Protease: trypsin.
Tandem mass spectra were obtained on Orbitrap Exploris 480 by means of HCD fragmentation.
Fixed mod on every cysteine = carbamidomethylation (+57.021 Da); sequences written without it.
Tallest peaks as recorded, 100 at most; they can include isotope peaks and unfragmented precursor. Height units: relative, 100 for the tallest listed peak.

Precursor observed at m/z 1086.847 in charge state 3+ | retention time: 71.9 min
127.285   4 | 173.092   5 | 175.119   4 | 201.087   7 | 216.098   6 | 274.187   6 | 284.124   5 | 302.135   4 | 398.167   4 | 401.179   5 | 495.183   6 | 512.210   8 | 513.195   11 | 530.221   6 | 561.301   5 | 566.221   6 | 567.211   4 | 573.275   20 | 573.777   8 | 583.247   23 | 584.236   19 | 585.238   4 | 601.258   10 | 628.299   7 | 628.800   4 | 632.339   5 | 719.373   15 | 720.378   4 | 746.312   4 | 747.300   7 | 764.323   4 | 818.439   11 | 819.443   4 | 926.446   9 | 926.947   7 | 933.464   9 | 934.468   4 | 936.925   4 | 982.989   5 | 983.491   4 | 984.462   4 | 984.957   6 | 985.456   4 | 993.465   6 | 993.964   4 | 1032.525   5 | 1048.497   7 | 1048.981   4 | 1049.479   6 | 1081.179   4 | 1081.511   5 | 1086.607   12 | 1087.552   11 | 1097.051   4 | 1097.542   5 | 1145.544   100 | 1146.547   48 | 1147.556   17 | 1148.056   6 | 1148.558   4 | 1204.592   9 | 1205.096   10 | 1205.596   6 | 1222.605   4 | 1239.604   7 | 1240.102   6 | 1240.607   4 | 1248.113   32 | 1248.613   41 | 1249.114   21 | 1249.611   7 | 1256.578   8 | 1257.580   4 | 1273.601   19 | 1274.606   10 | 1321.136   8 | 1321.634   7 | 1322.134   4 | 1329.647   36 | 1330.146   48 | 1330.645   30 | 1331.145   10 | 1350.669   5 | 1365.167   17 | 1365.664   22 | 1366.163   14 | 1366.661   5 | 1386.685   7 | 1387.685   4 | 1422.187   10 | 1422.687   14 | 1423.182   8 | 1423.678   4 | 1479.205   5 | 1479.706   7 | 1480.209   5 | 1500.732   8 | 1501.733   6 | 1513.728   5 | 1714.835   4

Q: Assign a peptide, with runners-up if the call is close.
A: EATNNAYSNTEVIHDVNIQPDDVSATGEVR [99%]

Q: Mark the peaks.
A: {"173.092": "a2", "175.119": "y1", "201.087": "b2", "216.098": "internal TN", "274.187": "y2", "284.124": "b3-H2O", "302.135": "b3", "398.167": "b4-H2O", "401.179": "internal ATNN", "512.210": "b5-H2O", "513.195": "b5-NH3", "530.221": "b5", "561.301": "y5", "573.275": "y11++", "573.777": "y11++ isotope", "583.247": "b6-H2O", "584.236": "b6-NH3", "585.238": "b6-NH3 isotope", "601.258": "b6", "628.299": "y12-H2O++", "628.800": "y12-H2O++ isotope", "632.339": "y6", "719.373": "y7", "720.378": "y7 isotope", "746.312": "b7-H2O", "747.300": "b7-NH3", "764.323": "b7", "818.439": "y8", "819.443": "y8 isotope", "926.446": "y17++", "926.947": "y17++ isotope", "933.464": "y9", "934.468": "y9 isotope", "936.925": "b17++", "982.989": "y18++", "983.491": "y18++ isotope", "984.462": "b18-H2O++", "984.957": "b18-NH3++", "985.456": "b18-NH3++ isotope", "993.465": "b18++", "993.964": "b18++ isotope", "1032.525": "y19++", "1048.497": "y10", "1048.981": "b19-NH3++", "1049.479": "b19-NH3++ isotope", "1081.179": "precursor-NH3+++", "1081.511": "precursor-NH3+++ isotope", "1097.051": "y20++", "1145.544": "y11", "1146.547": "y11 isotope", "1147.556": "y11 2nd isotope", "1148.558": "y11 3rd isotope", "1204.592": "y22++", "1205.096": "y22++ isotope", "1205.596": "y22++ 2nd isotope", "1239.604": "y23-NH3++", "1240.102": "y23-NH3++ isotope", "1240.607": "y23-NH3++ 2nd isotope", "1248.113": "y23++", "1248.613": "y23++ isotope", "1249.114": "y23++ 2nd isotope", "1249.611": "y23++ 3rd isotope", "1256.578": "y12-NH3", "1257.580": "y12-NH3 isotope", "1273.601": "y12", "1274.606": "y12 isotope", "1321.136": "y24-NH3++", "1321.634": "y24-NH3++ isotope", "1322.134": "y24-NH3++ 2nd isotope", "1329.647": "y24++", "1330.146": "y24++ isotope", "1330.645": "y24++ 2nd isotope", "1331.145": "y24++ 3rd isotope", "1365.167": "y25++", "1365.664": "y25++ isotope", "1366.163": "y25++ 2nd isotope", "1366.661": "y25++ 3rd isotope", "1386.685": "y13", "1387.685": "y13 isotope", "1422.187": "y26++", "1422.687": "y26++ isotope", "1423.182": "y26++ 2nd isotope", "1423.678": "y26++ 3rd isotope", "1479.205": "y27++", "1479.706": "y27++ isotope", "1480.209": "y27++ 2nd isotope", "1500.732": "y14", "1501.733": "y14 isotope", "1714.835": "y16"}

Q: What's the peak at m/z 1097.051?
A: The identity of the m/z 1097.051 peak is y20++: the last 20 residues (EVIHDVNIQPDDVSATGEVR), charge 2+.